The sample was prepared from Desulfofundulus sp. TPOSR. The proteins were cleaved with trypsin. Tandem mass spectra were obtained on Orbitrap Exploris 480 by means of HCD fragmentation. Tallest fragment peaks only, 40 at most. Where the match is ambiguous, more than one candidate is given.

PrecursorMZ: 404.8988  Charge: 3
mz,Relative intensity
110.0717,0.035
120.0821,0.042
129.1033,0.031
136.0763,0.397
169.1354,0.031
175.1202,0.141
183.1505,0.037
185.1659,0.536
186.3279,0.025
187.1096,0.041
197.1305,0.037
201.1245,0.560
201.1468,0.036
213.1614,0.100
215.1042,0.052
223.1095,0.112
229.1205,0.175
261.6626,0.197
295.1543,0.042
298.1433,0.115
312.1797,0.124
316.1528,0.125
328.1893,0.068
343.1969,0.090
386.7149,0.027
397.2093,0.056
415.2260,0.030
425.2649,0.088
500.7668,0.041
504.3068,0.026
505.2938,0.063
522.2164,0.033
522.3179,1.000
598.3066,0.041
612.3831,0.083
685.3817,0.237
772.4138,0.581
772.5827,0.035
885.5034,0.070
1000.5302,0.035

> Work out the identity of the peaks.
immonium H at 110.0717, immonium Y at 136.0763, y1 at 175.1202, a2 at 185.1659, internal VD-CO at 187.1096, internal LS at 201.1245, b2 at 213.1614, internal VD at 215.1042, internal DL at 229.1205, y4^2 at 261.6626, y2-NH3 at 295.1543, internal DLS-H2O at 298.1433, y2 at 312.1797, internal DLS at 316.1528, b3 at 328.1893, y5^2 at 343.1969, y6^2 at 386.7149, y3 at 425.2649, y8^2 at 500.7668, y4-H2O at 504.3068, y4-NH3 at 505.2938, y4 at 522.3179, y5 at 685.3817, y6 at 772.4138, y7 at 885.5034, y8 at 1000.5302

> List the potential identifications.
1. LVDLSYPLHR (very high, 99%)

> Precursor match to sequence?
With a calculated m/z of 404.8960, the error comes to +6.8 ppm.

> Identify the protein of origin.
Threonine--tRNA ligase (thrS, A0A1M6F7E6, Desulfofundulus thermosubterraneus), residues 44 to 53.